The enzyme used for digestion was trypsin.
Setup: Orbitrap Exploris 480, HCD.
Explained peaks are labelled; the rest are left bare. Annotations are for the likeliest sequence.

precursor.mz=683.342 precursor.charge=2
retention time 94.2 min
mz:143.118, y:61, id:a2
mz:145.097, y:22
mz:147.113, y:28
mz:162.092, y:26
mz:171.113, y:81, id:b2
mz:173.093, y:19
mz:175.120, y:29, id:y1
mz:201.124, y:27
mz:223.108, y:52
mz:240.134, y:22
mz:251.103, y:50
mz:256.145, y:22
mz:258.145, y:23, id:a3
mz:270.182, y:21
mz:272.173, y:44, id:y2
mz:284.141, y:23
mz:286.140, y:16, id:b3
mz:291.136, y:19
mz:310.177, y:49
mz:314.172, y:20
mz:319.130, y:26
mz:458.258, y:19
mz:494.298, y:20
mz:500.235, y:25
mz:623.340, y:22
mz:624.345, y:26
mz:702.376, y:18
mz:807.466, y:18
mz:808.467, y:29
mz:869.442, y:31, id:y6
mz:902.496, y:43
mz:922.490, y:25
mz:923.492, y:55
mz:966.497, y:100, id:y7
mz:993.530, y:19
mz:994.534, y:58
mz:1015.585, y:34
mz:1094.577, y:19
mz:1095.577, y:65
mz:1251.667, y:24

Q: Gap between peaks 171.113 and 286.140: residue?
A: The two peaks differ by 115.027; this matches aspartate (D), residue mass 115.027.

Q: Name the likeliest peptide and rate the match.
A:
- GLDNPWPQWPR	0.99